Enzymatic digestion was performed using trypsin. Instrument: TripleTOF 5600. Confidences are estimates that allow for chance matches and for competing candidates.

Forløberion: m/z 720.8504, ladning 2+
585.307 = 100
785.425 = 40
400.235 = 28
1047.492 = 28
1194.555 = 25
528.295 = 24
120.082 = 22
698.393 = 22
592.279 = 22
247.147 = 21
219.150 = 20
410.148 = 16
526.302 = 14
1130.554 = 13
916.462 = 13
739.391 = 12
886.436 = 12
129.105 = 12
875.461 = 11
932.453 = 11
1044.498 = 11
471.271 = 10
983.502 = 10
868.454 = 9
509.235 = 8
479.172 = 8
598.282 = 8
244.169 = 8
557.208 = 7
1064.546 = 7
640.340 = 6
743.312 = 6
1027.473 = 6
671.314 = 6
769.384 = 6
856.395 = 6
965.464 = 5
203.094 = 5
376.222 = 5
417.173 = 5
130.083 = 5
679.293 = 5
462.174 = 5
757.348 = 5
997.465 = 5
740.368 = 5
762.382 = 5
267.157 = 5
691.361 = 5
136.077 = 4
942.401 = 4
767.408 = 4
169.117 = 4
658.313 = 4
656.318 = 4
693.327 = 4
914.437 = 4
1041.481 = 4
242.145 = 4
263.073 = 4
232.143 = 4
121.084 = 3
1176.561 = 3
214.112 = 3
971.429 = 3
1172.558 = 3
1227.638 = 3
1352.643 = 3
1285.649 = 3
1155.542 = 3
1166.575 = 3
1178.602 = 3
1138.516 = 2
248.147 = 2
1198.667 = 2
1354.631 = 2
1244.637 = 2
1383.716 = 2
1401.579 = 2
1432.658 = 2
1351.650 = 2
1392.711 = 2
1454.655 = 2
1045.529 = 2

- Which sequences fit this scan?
  VFFDM(+15.99)SIGGAPAGR
Confidence: 0.99

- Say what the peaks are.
  - 120.082: immonium F
- 121.084: immonium F isotope
- 219.150: a2
- 232.143: y2
- 247.147: b2
- 400.235: y4
- 471.271: y5
- 509.235: b4
- 528.295: y6
- 557.208: FFDM(+15.99) internal
- 585.307: y7
- 592.279: b5-CH4SO
- 671.314: y13++
- 698.393: y8
- 743.312: b6
- 767.408: y9-H2O
- 785.425: y9
- 856.395: b7
- 914.437: y10-H2O
- 932.453: y10
- 1041.481: b10
- 1047.492: y11
- 1138.516: b11
- 1176.561: y12-H2O
- 1194.555: y12